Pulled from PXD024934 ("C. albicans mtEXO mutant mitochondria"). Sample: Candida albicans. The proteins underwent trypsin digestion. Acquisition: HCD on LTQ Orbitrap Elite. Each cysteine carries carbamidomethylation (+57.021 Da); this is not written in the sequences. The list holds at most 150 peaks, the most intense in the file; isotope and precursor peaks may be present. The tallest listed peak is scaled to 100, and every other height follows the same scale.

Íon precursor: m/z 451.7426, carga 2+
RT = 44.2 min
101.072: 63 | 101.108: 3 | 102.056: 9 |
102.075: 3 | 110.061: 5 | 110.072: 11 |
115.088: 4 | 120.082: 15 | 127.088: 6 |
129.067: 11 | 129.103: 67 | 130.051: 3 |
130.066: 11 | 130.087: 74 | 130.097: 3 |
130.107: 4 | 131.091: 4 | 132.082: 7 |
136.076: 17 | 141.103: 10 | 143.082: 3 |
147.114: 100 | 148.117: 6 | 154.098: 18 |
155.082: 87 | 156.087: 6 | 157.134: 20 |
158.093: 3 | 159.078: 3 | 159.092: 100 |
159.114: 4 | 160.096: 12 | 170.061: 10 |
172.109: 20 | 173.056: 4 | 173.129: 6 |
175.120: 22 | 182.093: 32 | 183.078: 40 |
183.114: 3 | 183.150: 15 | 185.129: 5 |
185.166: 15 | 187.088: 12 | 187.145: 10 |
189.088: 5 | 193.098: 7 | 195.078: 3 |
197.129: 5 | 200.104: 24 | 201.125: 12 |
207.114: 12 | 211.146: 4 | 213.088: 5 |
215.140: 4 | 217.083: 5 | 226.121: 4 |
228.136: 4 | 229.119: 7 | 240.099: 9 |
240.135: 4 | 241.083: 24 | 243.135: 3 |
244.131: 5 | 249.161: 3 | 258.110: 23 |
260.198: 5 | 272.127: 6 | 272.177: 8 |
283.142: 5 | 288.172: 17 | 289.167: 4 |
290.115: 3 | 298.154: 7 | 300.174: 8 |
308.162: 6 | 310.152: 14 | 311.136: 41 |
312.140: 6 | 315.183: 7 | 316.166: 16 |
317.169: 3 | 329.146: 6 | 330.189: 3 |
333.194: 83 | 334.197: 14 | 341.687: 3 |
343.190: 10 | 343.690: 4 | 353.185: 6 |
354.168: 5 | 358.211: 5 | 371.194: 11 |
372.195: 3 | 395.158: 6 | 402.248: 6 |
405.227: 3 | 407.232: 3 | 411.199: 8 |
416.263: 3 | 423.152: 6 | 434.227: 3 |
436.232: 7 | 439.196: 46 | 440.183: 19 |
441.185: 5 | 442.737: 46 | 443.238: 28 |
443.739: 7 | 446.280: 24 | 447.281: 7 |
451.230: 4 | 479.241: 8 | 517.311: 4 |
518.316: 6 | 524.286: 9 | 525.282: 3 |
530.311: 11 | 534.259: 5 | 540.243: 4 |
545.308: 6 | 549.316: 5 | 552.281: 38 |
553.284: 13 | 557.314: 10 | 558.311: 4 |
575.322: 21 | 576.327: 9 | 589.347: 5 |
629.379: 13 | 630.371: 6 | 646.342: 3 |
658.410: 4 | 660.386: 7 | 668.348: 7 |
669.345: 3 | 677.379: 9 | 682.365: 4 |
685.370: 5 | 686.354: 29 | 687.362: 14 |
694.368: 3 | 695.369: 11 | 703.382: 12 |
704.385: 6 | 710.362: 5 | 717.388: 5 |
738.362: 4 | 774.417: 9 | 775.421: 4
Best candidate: QAQELWK
Estimated confidence: 99%
Molecular formula: C41H63N11O12; Theoretical neutral mass: 901.4658 Da; Error: +5.4 ppm; Explained intensity: 62%; Bonds covered: 6 of 6; Species: Candida albicans; Observed mass: 901.471 Da; Residues whose order the peaks leave open: none
Annotated peaks: 159.092 = imm(W), 147.114 = y1, 333.194 = y2, 130.087 = y1-NH3, 129.103 = y1-H2O, 101.072 = a1, 442.737 = prec-H2O 2+, 439.196 = b4-H2O, 311.136 = b3-NH3, 183.078 = b2-NH3, 552.281 = b5-H2O, 182.093 = b2-H2O, 686.354 = y5-NH3, 443.238 = prec-H2O 2+ 13C, 446.280 = y3, 200.104 = b2, 258.110 = int. QE, 575.322 = y4, 172.109 = a2, 440.183 = b4-NH3, 316.166 = y2-NH3, 334.197 = y2 13C, 687.362 = y5-NH3 13C, 310.152 = b3-H2O, 553.284 = b5-H2O 13C, 703.382 = y5, 160.096 = imm(W) 13C, 371.194 = int. QEL, 557.314 = y4-H2O, 343.190 = y5-H2O 2+, 102.056 = imm(E), 774.417 = y6, 576.327 = y4 13C, 240.099 = int. QE-H2O, 272.177 = int. LW-CO, 300.174 = int. LW, 447.281 = y3 13C, 443.739 = prec-H2O 2+ 13C2, 315.183 = y2-H2O, 353.185 = int. QEL-H2O, 312.140 = b3-NH3 13C, 148.117 = y1 13C, 704.385 = y5 13C, 329.146 = int. AQE, 441.185 = b4-NH3 13C, 685.370 = y5-H2O, 343.690 = y5-H2O 2+ 13C, 131.091 = y1-NH3 13C, 215.140 = int. EL-CO, 775.421 = y6 13C, 738.362 = b6-H2O, 101.108 = imm(K), 102.075 = a1 13C, 243.135 = int. EL, 372.195 = int. QEL 13C, 317.169 = y2-NH3 13C